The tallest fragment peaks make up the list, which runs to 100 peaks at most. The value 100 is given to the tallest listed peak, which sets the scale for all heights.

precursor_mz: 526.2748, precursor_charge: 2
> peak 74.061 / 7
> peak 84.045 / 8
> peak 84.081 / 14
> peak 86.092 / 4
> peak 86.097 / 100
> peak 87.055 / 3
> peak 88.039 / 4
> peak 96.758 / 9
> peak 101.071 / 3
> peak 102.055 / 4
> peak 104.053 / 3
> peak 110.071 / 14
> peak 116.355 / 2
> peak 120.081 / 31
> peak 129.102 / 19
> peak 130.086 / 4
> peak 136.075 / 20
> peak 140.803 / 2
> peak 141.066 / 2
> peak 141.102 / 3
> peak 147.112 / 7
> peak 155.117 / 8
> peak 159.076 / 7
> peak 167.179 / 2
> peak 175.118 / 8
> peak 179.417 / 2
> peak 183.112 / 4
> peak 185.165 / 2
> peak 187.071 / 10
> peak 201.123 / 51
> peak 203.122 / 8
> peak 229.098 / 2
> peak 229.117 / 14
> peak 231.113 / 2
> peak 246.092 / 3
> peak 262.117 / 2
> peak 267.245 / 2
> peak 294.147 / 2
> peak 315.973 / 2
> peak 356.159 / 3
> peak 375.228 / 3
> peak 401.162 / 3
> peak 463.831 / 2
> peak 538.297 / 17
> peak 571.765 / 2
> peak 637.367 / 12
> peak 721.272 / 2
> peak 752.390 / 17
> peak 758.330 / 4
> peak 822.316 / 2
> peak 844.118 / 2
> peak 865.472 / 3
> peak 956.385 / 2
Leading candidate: ADIDVYTVR
Reliability: 95%
Formula: C46H74N12O16
Calculated mass: 1050.5346 Da
Precursor mass error: +0.4 ppm
Bonds covered: 6 of 8
Protein match: 26S proteasome non-ATPase regulatory subunit 9 (TRIADDRAFT_24455, B3RTW1)
Precursor neutral mass: 1050.535 Da
Order not shown by the fragments: A1-D2, T7-V8
Peak labels: {"74.061": "immonium T", "86.097": "immonium L/I", "88.039": "immonium D", "136.075": "immonium Y", "159.076": "a2", "175.118": "y1", "183.112": "int. TV-H2O", "187.071": "b2", "201.123": "int. TV", "229.117": "int. DI", "375.228": "y3", "538.297": "y4", "637.367": "y5", "752.390": "y6", "865.472": "y7"}

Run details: Organism of origin: Trichoplax sp. H2. Sample details: material: whole animals. Peptides were generated by digestion with trypsin. Mass spectrometer: Q Exactive. Fragmentation method: HCD.